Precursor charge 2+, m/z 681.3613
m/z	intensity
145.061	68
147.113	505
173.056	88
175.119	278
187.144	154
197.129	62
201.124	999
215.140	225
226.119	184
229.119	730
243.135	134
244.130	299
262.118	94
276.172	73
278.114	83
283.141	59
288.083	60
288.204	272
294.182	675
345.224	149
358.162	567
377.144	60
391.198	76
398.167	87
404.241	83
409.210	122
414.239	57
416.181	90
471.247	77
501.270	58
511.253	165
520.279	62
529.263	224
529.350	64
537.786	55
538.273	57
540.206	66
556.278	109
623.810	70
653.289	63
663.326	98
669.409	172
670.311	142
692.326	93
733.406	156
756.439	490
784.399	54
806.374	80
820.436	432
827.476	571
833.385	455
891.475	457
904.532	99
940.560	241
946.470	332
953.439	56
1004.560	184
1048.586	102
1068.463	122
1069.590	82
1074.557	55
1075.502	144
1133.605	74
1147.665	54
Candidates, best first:
1. DLELASGM(+15.99)ALGIR | 0.99
Monoisotopic mass: 1360.7021 Da | Precursor error: +4.4 ppm | Explained intensity: 52% | Organism: Bombyx mori
Peaks accounted for:
* 145.061 = int. SG
* 175.119 = y1
* 201.124 = a2
* 215.140 = int. LE-CO
* 229.119 = b2
* 243.135 = int. LE
* 288.204 = y2
* 345.224 = y3
* 358.162 = b3
* 471.247 = b4
* 529.350 = y5
* 669.409 = y7-CH4SO
* 733.406 = y7
* 756.439 = y8-CH4SO
* 820.436 = y8
* 827.476 = y9-CH4SO
* 891.475 = y9
* 940.560 = y10-CH4SO
* 1004.560 = y10
* 1133.605 = y11

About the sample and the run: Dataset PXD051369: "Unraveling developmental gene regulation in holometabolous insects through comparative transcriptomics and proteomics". The sample is from Bombyx mori. Experimental condition: material: whole animal; time: pupa, day 3 post-pupation; stage: pupa. Enzymatic digestion was performed using trypsin. Mass spectrometer Orbitrap Exploris 480, fragmentation HCD.